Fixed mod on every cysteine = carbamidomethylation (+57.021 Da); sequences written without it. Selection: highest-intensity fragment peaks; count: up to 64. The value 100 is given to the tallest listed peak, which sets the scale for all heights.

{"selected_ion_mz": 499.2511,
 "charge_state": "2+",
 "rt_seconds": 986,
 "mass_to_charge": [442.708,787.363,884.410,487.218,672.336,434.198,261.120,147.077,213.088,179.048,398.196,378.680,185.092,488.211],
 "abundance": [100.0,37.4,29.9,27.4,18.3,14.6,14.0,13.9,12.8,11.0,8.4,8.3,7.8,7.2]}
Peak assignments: y_1 147.08; y_2 261.12; y_4 487.22; y_6 672.34; y_7 787.36; y_8 884.41; y_8²⁺ 442.71; y_8-NH3²⁺ 434.20; PD-CO internal 185.09; PD internal 213.09
Hits:
1. IPDGKPENQ (near certain)
Mods: none
Formula: C42H68N12O16
Theoretical neutral mass: 996.4876 Da
Mass error: +0.0 ppm
Intensity explained: 89%
From protein: inorganic diphosphatase (AO090005001437, Q2UQ06)
Taxon: Aspergillus oryzae
Measured neutral mass: 996.488 Da
Termini: one end was not made by the enzyme

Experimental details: Species in the dataset: Lathyrus oleraceus and Aspergillus oryzae RIB40. Aqueous extracts of colonized peas; SDC lysis, TCEP/CAA reduction-alkylation, Lys-C/trypsin digestion, C18 cleanup; nanoLC C18 85 min gradient, Orbitrap Exploris 480 DDA HCD, technical triplicates. Conditions of this sample: material: aqueous extract of colonized pea; time: 7 days; medium: whole yellow pea (solid-state fermentation). The protease used was trypsin. Recorded on Orbitrap Exploris 480.